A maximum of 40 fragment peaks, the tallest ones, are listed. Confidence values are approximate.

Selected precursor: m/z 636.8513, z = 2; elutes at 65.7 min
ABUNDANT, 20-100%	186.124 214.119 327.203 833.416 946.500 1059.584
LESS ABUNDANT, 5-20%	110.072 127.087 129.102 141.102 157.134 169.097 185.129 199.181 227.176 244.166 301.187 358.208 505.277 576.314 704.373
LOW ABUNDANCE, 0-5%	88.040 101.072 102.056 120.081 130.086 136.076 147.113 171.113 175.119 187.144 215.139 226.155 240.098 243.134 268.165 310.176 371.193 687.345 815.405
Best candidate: NVIIEQAFGGPK (99%)
Modified residues: none | Chemical formula: C58H93N15O17 | Calculated mass: 1271.6874 Da | Precursor error: +0.5 ppm | Bonds covered: 10 of 11 | Order not shown by the fragments: N1-V2
Assignments: 101.07 Imm-Q, 102.06 Imm-E, 120.08 Imm-F, 129.10 y1-18, 130.09 y1-17, 147.11 y1, 186.12 a2, 199.18 int II-28, 214.12 b2, 215.14 int IE-28, 226.16 y2-18, 227.18 int II, 243.13 int IE, 244.17 y2, 301.19 y3, 310.18 b3-17, 327.20 b3, 358.21 y4, 371.19 int IEQ, 505.28 y5, 576.31 y6, 687.35 y7-17, 704.37 y7, 815.41 y8-18, 833.42 y8, 946.50 y9, 1059.58 y10

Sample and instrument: The digesting enzyme was trypsin. The instrument in this experiment was Q Exactive.